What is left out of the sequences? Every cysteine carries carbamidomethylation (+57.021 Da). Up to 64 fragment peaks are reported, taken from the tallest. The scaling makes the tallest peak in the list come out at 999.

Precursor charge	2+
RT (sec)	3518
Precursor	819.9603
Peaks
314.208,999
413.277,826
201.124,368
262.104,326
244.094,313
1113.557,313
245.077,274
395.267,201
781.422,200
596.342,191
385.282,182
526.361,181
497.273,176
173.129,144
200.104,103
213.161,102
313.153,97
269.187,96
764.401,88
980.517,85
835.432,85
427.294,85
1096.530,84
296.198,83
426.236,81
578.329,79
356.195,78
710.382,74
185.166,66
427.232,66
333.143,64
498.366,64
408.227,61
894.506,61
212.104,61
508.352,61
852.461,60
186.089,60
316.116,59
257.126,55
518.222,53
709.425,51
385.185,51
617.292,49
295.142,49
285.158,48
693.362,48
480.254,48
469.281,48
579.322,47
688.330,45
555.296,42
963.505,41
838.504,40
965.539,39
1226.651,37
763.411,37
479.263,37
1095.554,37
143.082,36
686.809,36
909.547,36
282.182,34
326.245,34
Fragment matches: 262.104 y2+ +QD, 333.143 y3+ +A, 518.222 y5+ +NA, 617.292 y6+ +V, 688.330 y7+ +A, 1113.557 y11+, 1226.651 y12+ +I, 201.124 b2+ +SL, 314.208 b3+ +L, 413.277 b4+ +V, 526.361 b5+ +I, 838.504 b8+ +PNT, 244.094 y2-H2O+, 245.077 y2-NH3+, 316.116 y3-NH3+, 1095.554 y11-H2O+, 1096.530 y11-NH3+, 296.198 b3-H2O+, 395.267 b4-H2O+, 508.352 b5-H2O+, 173.129 a2+, 385.282 a4+, 498.366 a5+, 143.082 int AA, 185.166 int LV-CO, 186.089 int NA, 200.104 int AQ, 212.104 int PN, 213.161 int LV, 257.126 int NAA, 285.158 int AVN, 295.142 int PNT-H2O, 313.153 int PNT, 326.245 int LLV, 356.195 int AVNA, 385.185 int NAAQ, 426.236 int IPNT, 497.273 int PNTLA, 596.342 int PNTLAV
Ranking:
  SLLVIPNTLAVNAAQD (confidence 99%)
Modified residues: none | Formula: C72H123N19O24 | Theoretical neutral mass: 1637.8988 Da | Error: +4.4 ppm | Bond coverage: 10 of 15 | Protein's organism: Homo sapiens | Neutral mass: 1637.906 Da | Order not fixed by the main ion series: S1-L2, P6-T8, N12-A13, Q15-D16

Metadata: The sample was taken from Homo sapiens. Ion dissociation was performed by HCD.